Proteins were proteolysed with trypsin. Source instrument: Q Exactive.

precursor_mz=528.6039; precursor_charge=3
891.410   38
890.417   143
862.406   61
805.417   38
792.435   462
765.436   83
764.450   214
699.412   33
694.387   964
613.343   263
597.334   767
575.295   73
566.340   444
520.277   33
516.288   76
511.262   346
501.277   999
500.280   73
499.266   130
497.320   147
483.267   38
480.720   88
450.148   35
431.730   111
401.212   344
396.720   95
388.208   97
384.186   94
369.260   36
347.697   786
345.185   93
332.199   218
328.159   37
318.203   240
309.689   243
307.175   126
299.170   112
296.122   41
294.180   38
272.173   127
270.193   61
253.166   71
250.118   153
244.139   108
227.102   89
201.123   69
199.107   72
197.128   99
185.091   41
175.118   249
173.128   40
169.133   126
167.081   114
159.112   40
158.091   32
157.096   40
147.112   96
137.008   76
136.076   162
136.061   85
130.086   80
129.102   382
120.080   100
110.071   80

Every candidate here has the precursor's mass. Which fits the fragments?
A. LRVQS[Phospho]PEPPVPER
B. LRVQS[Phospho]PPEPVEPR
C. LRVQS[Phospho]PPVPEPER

LRVQS[Phospho]PEPPVPER, listed as A. Match counts for b and y ions: 11 for A, 9 for B and 5 for C.

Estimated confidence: 99%
Peaks accounted for: y6 694.387, y6^2 347.697, y5 597.334, b7-H3PO4 792.435, b5-H3PO4 566.340, y3 401.212, y1 175.118, b6-H3PO4^2 332.199, b4 497.320, b7 890.417, int PV-CO 169.133, y5^2 299.170, int PV 197.128, b7-H3PO4^2 396.720, y3-NH3 384.186, int PE 227.102, y4 500.280, int PE-CO 199.107, b2-NH3 253.166, b2 270.193, int PPV 294.180, y7-H2O 805.417, b3 369.260, int PEPPV 520.277, y1-NH3 158.091